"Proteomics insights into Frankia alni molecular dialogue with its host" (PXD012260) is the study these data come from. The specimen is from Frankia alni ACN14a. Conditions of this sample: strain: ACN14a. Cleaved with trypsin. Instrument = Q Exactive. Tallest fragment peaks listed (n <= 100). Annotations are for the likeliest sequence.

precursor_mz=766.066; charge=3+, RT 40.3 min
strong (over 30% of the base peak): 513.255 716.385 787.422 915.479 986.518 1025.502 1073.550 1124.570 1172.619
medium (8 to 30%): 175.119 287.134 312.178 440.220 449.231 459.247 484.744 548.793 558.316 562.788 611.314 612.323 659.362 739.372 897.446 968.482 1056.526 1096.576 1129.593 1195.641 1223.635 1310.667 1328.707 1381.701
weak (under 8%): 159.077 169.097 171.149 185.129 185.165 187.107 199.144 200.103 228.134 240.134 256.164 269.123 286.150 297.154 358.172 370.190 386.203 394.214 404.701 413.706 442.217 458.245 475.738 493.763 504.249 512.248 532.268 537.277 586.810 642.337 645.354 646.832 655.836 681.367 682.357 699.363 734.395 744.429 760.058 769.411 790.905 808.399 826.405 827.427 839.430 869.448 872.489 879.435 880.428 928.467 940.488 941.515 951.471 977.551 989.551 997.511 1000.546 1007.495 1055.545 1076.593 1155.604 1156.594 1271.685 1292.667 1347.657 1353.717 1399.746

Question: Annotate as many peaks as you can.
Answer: 175.119 is y1 +R | 312.178 is y2 +H | 459.247 is y3 +F | 558.316 is y4 +V | 659.362 is y5 +T | 716.385 is y6 +G | 787.422 is y7 +A | 394.214 is y7(2+) | 915.479 is y8 +Q | 458.245 is y8(2+) | 986.518 is y9 +A | 493.763 is y9(2+) | 1073.550 is y10 +S | 537.277 is y10(2+) | 1172.619 is y11 +V | 586.810 is y11(2+) | 1271.685 is y12 +V | 1328.707 is y13 +G | 1399.746 is y14 +A | 286.150 is b2 +ER | 512.248 is b4 +PE | 611.314 is b5 +V | 739.372 is b6 +Q | 370.190 is b6(2+) | 826.405 is b7 +S | 413.706 is b7(2+) | 897.446 is b8 +A | 968.482 is b9 +A | 484.744 is b9(2+) | 1025.502 is b10 +G | 513.255 is b10(2+) | 1124.570 is b11 +V | 562.788 is b11(2+) | 1223.635 is b12 +V | 612.323 is b12(2+) | 1310.667 is b13 +S | 655.836 is b13(2+) | 1381.701 is b14 +A | 790.905 is b16(2+) +QA | 442.217 is y3-NH3 | 642.337 is y5-NH3 | 699.363 is y6-NH3 | 769.411 is y7-H2O | 1055.545 is y10-H2O | 1056.526 is y10-NH3 | 997.511 is y20-NH3(2+) | 269.123 is b2-NH3 | 297.154 is b5-H2O(2+) | 808.399 is b7-H2O | 404.701 is b7-H2O(2+) | 879.435 is b8-H2O | 440.220 is b8-H2O(2+) | 475.738 is b9-H2O(2+) | 1007.495 is b10-H2O | 504.249 is b10-H2O(2+) | 1292.667 is b13-H2O | 646.832 is b13-H2O(2+) | 682.357 is b14-H2O(2+) | 869.448 is a8 | 940.488 is a9 | 1096.576 is a11 | 1195.641 is a12 | 1353.717 is a14 | 760.058 is parent-H2O(3+) | 159.077 is int(SA) | 169.097 is int(VS-H2O) | 171.149 is int(VV-CO) | 187.107 is int(VS) | 199.144 is int(VV) | 200.103 is int(AQ) | 228.134 is int(VQ) | 287.134 is int(QSA) | 358.172 is int(QSAA) | 386.203 is int(VQSA)

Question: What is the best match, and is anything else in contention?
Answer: ERPEVQSAAGVVSAQAGTVFHR (prob. 98%)
Apparently also in the isolation window: IAAM(+15.99)EQQVLEEVR/2 at m/z 766.39, with 185.129 is b2 | 256.164 is b3 | 645.354 is y5 | 744.429 is y6 | 872.489 is y7 | 1000.546 is y8 | 1129.593 is y9 | 1347.657 is y11